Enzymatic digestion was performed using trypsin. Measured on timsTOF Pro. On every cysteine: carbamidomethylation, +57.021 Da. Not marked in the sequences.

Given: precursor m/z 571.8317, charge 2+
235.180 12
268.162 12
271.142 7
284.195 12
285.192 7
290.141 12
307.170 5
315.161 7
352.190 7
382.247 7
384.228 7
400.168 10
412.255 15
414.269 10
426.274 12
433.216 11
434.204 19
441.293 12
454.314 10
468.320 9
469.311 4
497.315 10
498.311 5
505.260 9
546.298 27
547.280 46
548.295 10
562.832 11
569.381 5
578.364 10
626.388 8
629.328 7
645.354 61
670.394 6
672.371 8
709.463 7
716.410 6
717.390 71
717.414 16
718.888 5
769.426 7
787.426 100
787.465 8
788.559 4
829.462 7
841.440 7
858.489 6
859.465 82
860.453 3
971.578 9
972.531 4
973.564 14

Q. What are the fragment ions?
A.
- b3, 284.20
- y2, 290.14
- y6-NH3 2+, 315.16
- b5, 426.27
- y4, 434.20
- a6, 469.31
- b6, 497.32
- y5, 547.28
- p-H2O 2+, 562.83
- b7-H2O, 578.36
- y6-NH3, 629.33
- b8, 709.46
- y7, 717.39
- y9-H2O, 841.44
- y9, 859.47
- y10, 972.53

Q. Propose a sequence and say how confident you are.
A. GLIAAAVLSGN(deam)R
Confidence: fairly confident

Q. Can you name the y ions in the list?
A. y2, y4, y5, y7, y9 and y10.